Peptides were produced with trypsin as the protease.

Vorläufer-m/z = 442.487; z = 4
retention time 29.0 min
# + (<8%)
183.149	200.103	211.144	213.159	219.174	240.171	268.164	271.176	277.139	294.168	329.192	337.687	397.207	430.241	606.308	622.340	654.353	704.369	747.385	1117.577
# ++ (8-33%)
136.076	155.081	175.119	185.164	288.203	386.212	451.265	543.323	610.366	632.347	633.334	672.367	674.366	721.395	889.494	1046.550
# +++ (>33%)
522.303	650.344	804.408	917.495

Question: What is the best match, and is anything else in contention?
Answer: HRPSTAPGLEAQAYLR
Confidence: 99%

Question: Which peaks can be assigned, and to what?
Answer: 136.076 -> imm. Y | 155.081 -> internal PG | 175.119 -> y1+ | 200.103 -> internal AQ | 268.164 -> internal PGL | 271.176 -> y2-NH3+ | 277.139 -> b2-NH3+ | 288.203 -> y2+ | 294.168 -> b2+ | 397.207 -> internal PGLE | 451.265 -> y3+ | 522.303 -> y4+ | 622.340 -> a6+ | 633.334 -> y5-NH3+ | 650.344 -> b6+ | 704.369 -> y6-NH3+ | 721.395 -> y6+ | 747.385 -> b7+ | 804.408 -> b8+ | 889.494 -> a9+ | 917.495 -> b9+ | 1046.550 -> b10+ | 1117.577 -> b11+
Further peaks fit a co-eluting peptide: VIELTPGR, charge 2, m/z 442.76; its peaks: 213.159 -> b2+ | 329.192 -> y3+ | 430.241 -> y4+ | 543.323 -> y5+ | 672.367 -> y6+